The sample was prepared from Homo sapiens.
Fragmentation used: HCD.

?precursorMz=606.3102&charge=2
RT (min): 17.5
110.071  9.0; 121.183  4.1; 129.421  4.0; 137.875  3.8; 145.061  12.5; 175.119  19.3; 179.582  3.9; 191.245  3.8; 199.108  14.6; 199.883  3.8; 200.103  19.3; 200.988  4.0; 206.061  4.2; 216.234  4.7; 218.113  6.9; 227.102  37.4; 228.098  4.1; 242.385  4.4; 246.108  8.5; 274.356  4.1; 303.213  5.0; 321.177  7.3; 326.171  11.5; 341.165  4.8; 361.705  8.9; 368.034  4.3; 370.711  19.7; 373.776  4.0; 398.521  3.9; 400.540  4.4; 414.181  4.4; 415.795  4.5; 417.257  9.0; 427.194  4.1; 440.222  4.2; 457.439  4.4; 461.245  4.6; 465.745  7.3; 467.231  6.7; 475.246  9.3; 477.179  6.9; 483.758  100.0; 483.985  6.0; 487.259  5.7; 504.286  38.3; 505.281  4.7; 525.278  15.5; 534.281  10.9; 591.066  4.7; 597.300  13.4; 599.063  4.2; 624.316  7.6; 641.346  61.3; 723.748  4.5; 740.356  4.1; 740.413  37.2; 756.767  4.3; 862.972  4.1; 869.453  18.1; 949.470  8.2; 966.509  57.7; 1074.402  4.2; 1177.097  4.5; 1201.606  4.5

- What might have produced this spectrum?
  1. SGTPEVHSNKR (0.99)

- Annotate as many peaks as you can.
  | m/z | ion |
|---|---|
| 110.071 | Imm-H |
| 145.061 | b2 |
| 175.119 | y1 |
| 199.108 | int(TP) |
| 218.113 | a3 |
| 227.102 | int(PE) |
| 228.098 | b3-18 |
| 246.108 | b3 |
| 303.213 | y2 |
| 321.177 | y5(2+) |
| 326.171 | int(PEV) |
| 361.705 | y6-18(2+) |
| 370.711 | y6(2+) |
| 417.257 | y3 |
| 475.246 | y8-17(2+) |
| 483.758 | y8(2+) |
| 487.259 | y4-17 |
| 504.286 | y4 |
| 525.278 | y9-18(2+) |
| 534.281 | y9(2+) |
| 597.300 | prec-18(2+) |
| 624.316 | y5-17 |
| 641.346 | y5 |
| 740.413 | y6 |
| 869.453 | y7 |
| 966.509 | y8 |

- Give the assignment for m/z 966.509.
  Peak at m/z 966.509, assigned y8: the last 8 residues (PEVHSNKR), charge 1+.

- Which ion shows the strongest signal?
  The annotation at m/z 483.758 is y8(2+), which stands for the last 8 residues (PEVHSNKR), charge 2+.

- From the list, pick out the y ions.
  y1, y2, y3, y4, y5, y6, y7, y8 and y9.

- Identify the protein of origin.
  Collagen alpha-3(VI) chain (COL6A3, P12111), residues 628 to 638.